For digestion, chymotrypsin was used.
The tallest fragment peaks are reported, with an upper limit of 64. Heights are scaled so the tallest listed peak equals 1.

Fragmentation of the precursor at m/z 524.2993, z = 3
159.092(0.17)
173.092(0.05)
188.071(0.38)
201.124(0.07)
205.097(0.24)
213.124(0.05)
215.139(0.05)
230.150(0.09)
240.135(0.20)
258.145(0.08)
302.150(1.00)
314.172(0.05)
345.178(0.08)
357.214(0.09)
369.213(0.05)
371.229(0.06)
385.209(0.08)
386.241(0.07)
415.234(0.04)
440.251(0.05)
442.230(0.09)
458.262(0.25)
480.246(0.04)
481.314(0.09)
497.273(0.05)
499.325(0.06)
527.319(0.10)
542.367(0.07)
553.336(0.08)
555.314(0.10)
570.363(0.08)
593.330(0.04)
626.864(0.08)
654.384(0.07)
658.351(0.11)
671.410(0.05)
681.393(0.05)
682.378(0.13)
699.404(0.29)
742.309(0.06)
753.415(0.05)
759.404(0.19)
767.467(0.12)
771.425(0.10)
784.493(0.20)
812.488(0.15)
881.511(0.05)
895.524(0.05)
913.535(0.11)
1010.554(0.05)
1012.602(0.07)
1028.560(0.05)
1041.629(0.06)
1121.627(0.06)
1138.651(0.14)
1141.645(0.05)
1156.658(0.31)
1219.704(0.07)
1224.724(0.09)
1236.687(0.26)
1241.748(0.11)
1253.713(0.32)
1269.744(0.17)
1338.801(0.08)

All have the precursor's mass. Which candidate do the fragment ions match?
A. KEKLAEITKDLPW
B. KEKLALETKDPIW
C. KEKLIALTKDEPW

A; KEKLAEITKDLPW.

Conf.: 0.99
Peak annotations:
159.092 → immonium W
205.097 → y1
215.139 → IT internal
230.150 → a2
240.135 → b2-H2O
258.145 → b2
302.150 → y2
314.172 → LAE internal
345.178 → TKD internal
357.214 → KDL internal
369.213 → b3-NH3
371.229 → EKL internal
386.241 → b3
415.234 → y3
458.262 → ITKD internal
481.314 → b4-H2O
499.325 → b4
542.367 → a5
553.336 → b5-NH3
570.363 → b5
593.330 → y10 2+
626.864 → b11-NH3 2+
658.351 → y5
671.410 → a6
681.393 → b6-H2O
682.378 → b6-NH3
699.404 → b6
759.404 → y6
784.493 → a7
812.488 → b7
895.524 → b8-H2O
913.535 → b8
1041.629 → b9
1138.651 → b10-H2O
1156.658 → b10
1241.748 → a11
1269.744 → b11